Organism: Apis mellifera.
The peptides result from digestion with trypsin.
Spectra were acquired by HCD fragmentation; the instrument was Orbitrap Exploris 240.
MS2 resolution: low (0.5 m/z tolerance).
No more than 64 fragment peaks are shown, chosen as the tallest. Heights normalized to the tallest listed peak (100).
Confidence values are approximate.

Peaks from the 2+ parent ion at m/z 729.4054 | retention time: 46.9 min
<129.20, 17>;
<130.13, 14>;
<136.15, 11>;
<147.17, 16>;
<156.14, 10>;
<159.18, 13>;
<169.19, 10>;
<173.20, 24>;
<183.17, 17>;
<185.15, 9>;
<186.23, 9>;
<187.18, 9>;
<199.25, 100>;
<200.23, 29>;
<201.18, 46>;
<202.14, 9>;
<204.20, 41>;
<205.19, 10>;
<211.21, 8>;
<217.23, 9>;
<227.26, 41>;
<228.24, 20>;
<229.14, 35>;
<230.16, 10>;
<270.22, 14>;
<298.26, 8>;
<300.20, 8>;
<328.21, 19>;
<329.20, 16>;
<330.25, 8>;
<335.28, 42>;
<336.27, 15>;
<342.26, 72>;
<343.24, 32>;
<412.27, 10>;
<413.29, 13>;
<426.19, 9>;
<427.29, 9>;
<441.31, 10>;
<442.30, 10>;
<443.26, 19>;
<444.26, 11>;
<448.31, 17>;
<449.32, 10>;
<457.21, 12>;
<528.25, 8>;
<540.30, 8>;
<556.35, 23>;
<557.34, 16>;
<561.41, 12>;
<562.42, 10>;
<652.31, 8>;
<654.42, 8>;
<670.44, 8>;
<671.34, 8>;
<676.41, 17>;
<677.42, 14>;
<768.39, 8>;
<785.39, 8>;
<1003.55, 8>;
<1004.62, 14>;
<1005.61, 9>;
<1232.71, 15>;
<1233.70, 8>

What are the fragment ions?
147.17,y1+
204.20,y2+
335.28,y3+
448.31,y4+
561.41,y5+
676.41,y6+
1003.55,y9+
227.26,b2+
342.26,b3+
129.20,y1-H2O+
187.18,y2-NH3+
199.25,a2+
427.29,a4+

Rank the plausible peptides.
ILDINNVDLIMGK (firm)

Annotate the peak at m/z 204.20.
The identity of the m/z 204.20 peak is y2+: the last 2 residues (GK), charge 1+.

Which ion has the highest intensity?
The ion at m/z 199.25 is a2+, corresponding to the first 2 residues (IL), charge 1+, minus CO.